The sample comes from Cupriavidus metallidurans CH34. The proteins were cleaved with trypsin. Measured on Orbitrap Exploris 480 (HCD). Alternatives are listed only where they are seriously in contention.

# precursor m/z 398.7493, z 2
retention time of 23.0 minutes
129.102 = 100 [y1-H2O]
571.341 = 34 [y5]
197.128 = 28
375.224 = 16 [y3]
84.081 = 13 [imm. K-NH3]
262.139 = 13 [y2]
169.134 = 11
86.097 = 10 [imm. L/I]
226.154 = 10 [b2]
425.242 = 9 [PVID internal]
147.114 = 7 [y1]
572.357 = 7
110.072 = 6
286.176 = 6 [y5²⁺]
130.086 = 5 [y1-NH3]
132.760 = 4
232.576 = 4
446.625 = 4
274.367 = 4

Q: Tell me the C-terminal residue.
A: Residue: lysine (K).

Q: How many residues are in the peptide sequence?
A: A total of 7 residues.

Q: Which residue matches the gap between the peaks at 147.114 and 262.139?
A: A difference of 115.025 is observed; it matches aspartate (D), residue mass 115.027.

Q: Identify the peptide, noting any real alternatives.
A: PKPVIDK (98%)

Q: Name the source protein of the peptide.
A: Extra-cytoplasmic solute receptor protein (bug, Q1LC85), residues 269 to 275.